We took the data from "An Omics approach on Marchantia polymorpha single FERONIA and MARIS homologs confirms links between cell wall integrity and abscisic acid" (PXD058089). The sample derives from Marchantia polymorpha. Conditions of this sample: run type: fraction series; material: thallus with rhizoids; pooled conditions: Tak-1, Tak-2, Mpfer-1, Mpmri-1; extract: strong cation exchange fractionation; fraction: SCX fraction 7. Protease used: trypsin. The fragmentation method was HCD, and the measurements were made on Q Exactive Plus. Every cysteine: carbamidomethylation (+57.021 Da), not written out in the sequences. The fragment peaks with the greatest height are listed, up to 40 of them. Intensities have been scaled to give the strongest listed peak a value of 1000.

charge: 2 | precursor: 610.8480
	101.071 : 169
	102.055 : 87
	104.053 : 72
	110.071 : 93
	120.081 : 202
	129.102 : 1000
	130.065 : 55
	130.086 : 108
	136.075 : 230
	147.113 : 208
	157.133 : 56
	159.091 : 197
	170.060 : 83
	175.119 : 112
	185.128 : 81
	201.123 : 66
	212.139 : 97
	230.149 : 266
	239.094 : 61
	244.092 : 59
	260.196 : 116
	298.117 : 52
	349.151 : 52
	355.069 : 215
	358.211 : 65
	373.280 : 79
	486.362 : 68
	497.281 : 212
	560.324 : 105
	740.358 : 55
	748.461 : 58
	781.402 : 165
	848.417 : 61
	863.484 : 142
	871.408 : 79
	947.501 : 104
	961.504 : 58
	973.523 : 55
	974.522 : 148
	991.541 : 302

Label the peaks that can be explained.
147.113,y1 +K
260.196,y2 +L
373.280,y3 +L
486.362,y4 +I
748.461,y6 +FD
863.484,y7 +D
991.541,y8 +Q
560.324,y9²⁺ +K
230.149,b2 +TK
358.211,b3 +Q
848.417,b7
961.504,b8 +L
129.102,y1-H2O
130.086,y1-NH3
973.523,y8-H2O
974.522,y8-NH3
212.139,b2-H2O
101.071,immonium Q
120.081,immonium F

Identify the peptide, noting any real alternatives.
TKQDFDILLK (prob. 0.99)

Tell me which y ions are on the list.
y1, y2, y3, y4, y6, y7, y8 and y9.